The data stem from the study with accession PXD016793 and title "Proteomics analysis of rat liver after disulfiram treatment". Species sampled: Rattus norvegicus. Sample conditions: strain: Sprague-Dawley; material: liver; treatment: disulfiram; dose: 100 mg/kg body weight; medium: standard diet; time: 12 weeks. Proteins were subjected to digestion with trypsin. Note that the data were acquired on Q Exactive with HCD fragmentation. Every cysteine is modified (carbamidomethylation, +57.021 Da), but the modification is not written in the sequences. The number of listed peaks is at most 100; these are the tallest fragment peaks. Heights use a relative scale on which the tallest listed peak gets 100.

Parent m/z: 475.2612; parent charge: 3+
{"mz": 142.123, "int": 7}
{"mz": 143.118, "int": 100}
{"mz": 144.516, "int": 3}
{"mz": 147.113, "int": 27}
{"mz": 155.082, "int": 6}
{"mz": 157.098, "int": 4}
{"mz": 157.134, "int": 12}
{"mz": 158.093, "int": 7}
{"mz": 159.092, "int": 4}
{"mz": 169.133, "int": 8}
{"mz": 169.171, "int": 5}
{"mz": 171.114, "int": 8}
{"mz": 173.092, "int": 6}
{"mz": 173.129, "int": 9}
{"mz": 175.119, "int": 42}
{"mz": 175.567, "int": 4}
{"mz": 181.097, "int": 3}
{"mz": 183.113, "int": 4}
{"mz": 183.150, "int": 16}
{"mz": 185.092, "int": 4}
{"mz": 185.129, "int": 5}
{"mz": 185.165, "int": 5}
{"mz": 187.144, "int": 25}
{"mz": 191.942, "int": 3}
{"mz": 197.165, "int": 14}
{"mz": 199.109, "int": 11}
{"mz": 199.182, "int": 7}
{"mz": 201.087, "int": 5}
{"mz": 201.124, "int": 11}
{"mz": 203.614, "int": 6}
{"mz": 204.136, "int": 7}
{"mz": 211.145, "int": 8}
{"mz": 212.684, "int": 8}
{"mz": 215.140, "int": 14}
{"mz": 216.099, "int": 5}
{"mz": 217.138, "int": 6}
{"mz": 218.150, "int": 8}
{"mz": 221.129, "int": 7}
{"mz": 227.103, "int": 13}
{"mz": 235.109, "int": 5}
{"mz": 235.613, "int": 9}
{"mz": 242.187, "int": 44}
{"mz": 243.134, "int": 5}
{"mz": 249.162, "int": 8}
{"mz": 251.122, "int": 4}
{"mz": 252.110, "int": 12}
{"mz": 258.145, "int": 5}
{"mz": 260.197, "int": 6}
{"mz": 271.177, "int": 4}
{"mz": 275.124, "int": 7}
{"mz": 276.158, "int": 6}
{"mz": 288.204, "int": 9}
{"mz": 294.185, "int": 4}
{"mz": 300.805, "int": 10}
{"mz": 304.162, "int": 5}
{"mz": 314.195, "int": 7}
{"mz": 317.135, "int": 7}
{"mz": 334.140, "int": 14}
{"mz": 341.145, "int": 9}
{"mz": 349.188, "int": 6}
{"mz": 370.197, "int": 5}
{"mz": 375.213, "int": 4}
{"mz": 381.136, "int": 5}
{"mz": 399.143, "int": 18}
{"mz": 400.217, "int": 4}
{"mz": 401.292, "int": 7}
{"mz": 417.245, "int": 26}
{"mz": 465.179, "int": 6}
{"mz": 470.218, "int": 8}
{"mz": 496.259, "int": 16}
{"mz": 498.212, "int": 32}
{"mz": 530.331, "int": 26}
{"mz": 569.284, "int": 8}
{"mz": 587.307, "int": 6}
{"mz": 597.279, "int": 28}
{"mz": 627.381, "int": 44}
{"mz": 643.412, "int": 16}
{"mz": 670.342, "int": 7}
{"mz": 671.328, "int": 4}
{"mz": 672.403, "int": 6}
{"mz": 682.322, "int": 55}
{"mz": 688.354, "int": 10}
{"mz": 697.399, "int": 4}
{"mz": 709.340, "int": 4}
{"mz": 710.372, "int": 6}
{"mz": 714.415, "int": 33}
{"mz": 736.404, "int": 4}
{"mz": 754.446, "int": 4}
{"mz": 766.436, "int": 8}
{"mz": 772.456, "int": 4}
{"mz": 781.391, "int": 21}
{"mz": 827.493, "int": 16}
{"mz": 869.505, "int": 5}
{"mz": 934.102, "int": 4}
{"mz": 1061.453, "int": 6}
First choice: HNM(+15.99)VVISPILER (firm)
Chemical formula: C62H106N18O18S; Calculated mass: 1422.7653 Da; Share of listed intensity explained: 30%; Source protein: Beta-ureidopropionase (Upb1, Q03248); Precursor neutral mass: 1422.762 Da
Interpreted peaks:
m/z 158.093: y(1)-NH3
m/z 175.119: y(1)
m/z 252.110: b(2)
m/z 304.162: y(2)
m/z 314.195: y(5)(2+)
m/z 381.136: b(3)-H2O
m/z 399.143: b(3)
m/z 400.217: y(3)-NH3
m/z 417.245: y(3)
m/z 470.218: a(4)
m/z 498.212: b(4)
m/z 530.331: y(4)
m/z 569.284: a(5)
m/z 597.279: b(5)
m/z 627.381: y(5)
m/z 697.399: y(6)-NH3
m/z 710.372: b(6)
m/z 714.415: y(6)
m/z 827.493: y(7)
Probable co-eluting peptide: HHLGAATPENPEIELLR, 4+, precursor 475.00. Ions: b(2) 275.124, y(2) 288.204, b(6) 587.307, y(5) 643.412, b(7) 688.354, y(6) 772.456, y(7) 869.505